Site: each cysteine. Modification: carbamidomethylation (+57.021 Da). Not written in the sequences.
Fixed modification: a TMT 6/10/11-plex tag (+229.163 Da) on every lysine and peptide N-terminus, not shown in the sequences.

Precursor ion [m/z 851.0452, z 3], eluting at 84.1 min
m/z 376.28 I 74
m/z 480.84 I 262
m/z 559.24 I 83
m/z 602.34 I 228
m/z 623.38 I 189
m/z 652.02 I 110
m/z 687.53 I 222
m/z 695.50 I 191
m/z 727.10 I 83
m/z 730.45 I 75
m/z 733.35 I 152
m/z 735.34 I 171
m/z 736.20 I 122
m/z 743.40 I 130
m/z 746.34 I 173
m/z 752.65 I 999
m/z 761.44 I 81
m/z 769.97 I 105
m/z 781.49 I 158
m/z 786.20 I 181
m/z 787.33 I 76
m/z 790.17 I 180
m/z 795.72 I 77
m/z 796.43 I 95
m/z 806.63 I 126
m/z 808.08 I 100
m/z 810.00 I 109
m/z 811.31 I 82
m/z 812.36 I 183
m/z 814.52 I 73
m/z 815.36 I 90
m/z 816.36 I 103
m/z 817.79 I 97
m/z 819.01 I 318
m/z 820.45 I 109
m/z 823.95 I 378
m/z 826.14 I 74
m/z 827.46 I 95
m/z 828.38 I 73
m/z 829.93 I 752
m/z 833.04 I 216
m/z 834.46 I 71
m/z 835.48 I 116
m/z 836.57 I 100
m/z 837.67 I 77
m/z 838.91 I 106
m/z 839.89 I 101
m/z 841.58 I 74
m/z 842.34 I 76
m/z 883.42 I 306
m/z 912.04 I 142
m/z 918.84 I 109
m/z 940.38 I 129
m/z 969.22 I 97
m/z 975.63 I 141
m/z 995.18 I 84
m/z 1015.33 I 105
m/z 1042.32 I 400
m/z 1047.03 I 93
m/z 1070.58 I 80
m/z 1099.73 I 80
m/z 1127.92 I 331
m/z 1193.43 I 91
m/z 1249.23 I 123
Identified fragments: 480.84 = b4^2+; 623.38 = b7^2+; 652.02 = b8^2+; 687.53 = b9^2+; 752.65 = b10^2+ or b20^3+; 781.49 = b11^2+; 786.20 = y9; 787.33 = y9 13C; 810.00 = b12^2+; 827.46 = b3-18; 883.42 = b13^2+; 912.04 = b14^2+; 940.38 = b15^2+; 969.22 = b16^2+; 1042.32 = b17^2+; 1099.73 = b19^2+; 1127.92 = b20^2+; 1193.43 = b21^2+
Matches:
* EEKDPGMGAMGGM(ox)GGGM(ox)GGGMF (good, 95%)
Explained intensity: 39% | Bond coverage: 14 of 21 | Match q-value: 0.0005 | Protein: 60 kDa heat shock protein, mitochondrial (HSPD1, P10809) | Location: 552-573 | Neutral mass: 2550.114 Da

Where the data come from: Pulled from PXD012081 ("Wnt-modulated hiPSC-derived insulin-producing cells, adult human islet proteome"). The biological source of the sample is Homo sapiens. Experimental condition: run type: fraction series; material: hiPSC-derived pancreatic endocrine cells and adult pancreatic islets (mixed in TMT pool); extract: basic pH reversed-phase peptide fraction. The digestion used trypsin. Fragment spectra were generated by CID and measured on Orbitrap Fusion. MS2 resolution: low (0.5 m/z tolerance).